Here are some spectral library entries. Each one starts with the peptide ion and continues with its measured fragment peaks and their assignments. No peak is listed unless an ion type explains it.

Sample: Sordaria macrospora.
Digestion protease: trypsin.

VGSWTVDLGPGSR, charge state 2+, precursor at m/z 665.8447
129.10	10	a2
157.10	13	b2
159.09	39	imm(W)
175.12	9	y1
244.13	8	b3
246.12	9	SW-CO internal
274.12	8	SW internal
412.20	8	b4-H2O
416.22	18	y4
456.22	5	y5-NH3
473.25	50	y5
513.25	9	b5-H2O
578.79	5	y11-H2O++
586.33	57	y6
701.36	78	y7
800.42	61	y8
901.47	100	y9
1087.56	13	y10
1174.57	5	y11
1231.60	11	y12
Probability correct: 99%

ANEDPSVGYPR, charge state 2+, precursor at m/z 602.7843
102.06	2	imm(E)
169.06	9	b2-NH3
175.12	2	y1
185.09	2	PS internal
186.09	23	b2
226.08	1	NE-H2O internal
244.09	4	NE internal
255.15	3	y2-NH3
272.17	9	y2
298.10	10	b3-NH3
315.13	5	b3
359.12	4	NED internal
388.21	7	y7++
413.13	4	b4-NH3
430.16	4	b4
435.24	2	y3
492.26	18	y4
591.33	7	y5
678.36	9	y6
757.40	4	y7-H2O
758.38	2	y7-NH3
775.41	100	y7
890.43	11	y8
1001.47	1	y9-H2O
1019.48	7	y9
Probability correct: 99%

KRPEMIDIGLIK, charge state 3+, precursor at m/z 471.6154
104.05	18	imm(M)
129.10	23	y1-H2O
130.09	19	y1-NH3
147.11	30	y1
201.12	17	ID-CO internal
227.10	9	PE internal
229.12	12	ID internal
247.64	12	b4-NH3++
260.20	30	y2
268.18	18	b2-NH3
284.20	14	IGL internal
286.14	26	DIG internal
313.16	16	b5-NH3++
321.67	10	b5++
399.22	29	IDIG internal
427.21	8	b7-NH3++
430.30	52	y4
435.73	9	b7++
494.27	45	b4-NH3
511.30	19	b4
543.39	45	y5
614.34	8	a5
625.31	70	b5-NH3
642.34	51	b5
658.41	100	y6
771.50	29	y7
853.42	21	b7-NH3
870.45	28	b7
1023.53	9	b9-NH3
1040.55	23	b9
Probability correct: 99%

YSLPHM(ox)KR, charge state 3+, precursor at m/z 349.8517
86.10	6	imm(L/I)
110.07	4	imm(H)
136.08	100	imm(Y)
173.13	29	SL-CO internal
175.12	4	y1
201.12	3	SL internal
207.12	2	PH-CO internal
223.11	7	a2
235.12	4	PH internal
262.16	4	y4-CH4SO++
294.16	2	y4++
386.25	3	y3-CH4SO
442.74	3	y7++
450.25	4	y3
523.31	7	y4-CH4SO
587.31	8	y4
620.36	17	y5-CH4SO
684.36	56	y5
Probability correct: 99%